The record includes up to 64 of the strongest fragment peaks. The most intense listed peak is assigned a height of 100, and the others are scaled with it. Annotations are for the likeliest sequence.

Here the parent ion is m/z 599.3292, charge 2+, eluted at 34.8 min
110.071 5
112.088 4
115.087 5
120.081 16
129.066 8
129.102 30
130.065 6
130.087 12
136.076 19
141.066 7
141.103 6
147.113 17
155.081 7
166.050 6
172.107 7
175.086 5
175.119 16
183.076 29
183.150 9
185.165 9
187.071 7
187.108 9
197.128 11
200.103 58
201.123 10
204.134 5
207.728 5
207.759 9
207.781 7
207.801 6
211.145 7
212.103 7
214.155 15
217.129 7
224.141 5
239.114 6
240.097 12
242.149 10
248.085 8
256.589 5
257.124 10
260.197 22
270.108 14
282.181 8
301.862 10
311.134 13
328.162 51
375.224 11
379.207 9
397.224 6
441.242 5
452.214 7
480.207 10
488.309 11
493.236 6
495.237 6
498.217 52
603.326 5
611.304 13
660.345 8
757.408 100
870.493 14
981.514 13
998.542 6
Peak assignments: 147.113 y1 +K, 260.197 y2 +I, 375.224 y3 +D, 488.309 y4 +L, 603.326 y5 +D, 660.345 y6 +G, 757.408 y7 +P, 379.207 y7++, 870.493 y8 +L, 998.542 y9 +Q, 200.103 b2 +AQ, 328.162 b3 +Q, 441.242 b4 +L, 129.102 y1-H2O, 130.087 y1-NH3, 981.514 y9-NH3, 183.076 b2-NH3, 311.134 b3-NH3, 172.107 a2, 155.081 int PG, 183.150 int LP-CO, 211.145 int LP, 214.155 int QL-CO, 242.149 int QL, 257.124 int QQ, 270.108 int PGD, 498.217 int PGDLD, 611.304 int PGDLDI
Rank 1: AQQLPGDLDIK (prob. 0.99)
Modifications: none
Matched intensity: 66%
Bonds covered: 9 of 10
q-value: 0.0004

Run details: Protein digestion was performed with trypsin. Fragmentation was carried out by HCD, with Q Exactive as the instrument.